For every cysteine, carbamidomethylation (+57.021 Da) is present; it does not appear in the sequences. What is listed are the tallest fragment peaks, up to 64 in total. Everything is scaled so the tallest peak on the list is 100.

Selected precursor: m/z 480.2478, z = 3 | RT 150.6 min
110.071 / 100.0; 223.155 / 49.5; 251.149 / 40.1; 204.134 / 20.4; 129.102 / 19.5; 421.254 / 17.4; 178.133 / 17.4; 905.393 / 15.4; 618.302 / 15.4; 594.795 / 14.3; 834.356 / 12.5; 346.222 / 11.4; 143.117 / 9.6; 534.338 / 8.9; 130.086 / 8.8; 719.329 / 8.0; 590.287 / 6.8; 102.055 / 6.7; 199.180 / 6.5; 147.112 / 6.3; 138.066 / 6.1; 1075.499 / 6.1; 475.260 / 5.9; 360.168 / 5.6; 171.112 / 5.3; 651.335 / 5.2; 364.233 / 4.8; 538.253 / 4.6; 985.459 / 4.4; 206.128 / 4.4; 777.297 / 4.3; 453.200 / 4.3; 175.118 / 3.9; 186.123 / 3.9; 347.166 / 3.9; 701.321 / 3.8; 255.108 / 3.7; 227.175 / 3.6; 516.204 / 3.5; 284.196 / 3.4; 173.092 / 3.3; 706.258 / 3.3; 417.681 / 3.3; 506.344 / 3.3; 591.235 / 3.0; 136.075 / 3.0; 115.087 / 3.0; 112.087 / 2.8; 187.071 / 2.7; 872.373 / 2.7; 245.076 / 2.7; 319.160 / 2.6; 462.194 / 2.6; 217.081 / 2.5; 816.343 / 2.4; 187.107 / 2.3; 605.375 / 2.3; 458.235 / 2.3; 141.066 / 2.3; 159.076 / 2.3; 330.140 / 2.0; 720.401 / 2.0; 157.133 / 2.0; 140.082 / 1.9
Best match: HLIGIADEDRDGK
Est. probability: 0.99
Modified residues: none | Bond coverage: 12 of 12 | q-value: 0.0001 | Measured neutral mass: 1437.722 Da | Order not fixed by the main ion series: none
What each peak is:
E immonium: 102.055
H immonium: 110.071
R-NH3 immonium: 112.087
y1-H2O: 129.102
y1-NH3: 130.086
internal IG-CO: 143.117
y1: 147.112
internal AD-CO: 159.076
internal IG: 171.112
y2-H2O: 186.123
internal AD: 187.071
y2-NH3: 187.107
internal LI-CO: 199.180
y2: 204.134
internal DE-CO: 217.081
a2: 223.155
internal LI: 227.175
internal DE: 245.076
b2: 251.149
internal LIG: 284.196
y3: 319.160
b3-H2O: 346.222
y6^2: 360.168
b3: 364.233
y7^2: 417.681
b4: 421.254
y8^2: 453.200
y4-NH3: 458.235
y4: 475.260
a5: 506.344
internal DEDR: 516.204
b5: 534.338
y10^2: 538.253
y5: 590.287
y11^2: 594.795
b6: 605.375
b11^2: 618.302
y12^2: 651.335
y6-H2O: 701.321
y6: 719.329
b7: 720.401
y7-H2O: 816.343
y7: 834.356
y8: 905.393
y10: 1075.499

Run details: The specimen is from Brugia malayi. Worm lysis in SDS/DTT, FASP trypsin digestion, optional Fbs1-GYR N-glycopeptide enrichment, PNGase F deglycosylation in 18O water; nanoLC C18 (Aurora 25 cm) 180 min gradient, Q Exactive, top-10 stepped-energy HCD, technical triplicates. The sample: material: whole worms; time: adult male; treatment: PNGase F deglycosylation in 18O water; extract: total tryptic peptides (no enrichment). Cleaved with trypsin. Run on Q Exactive.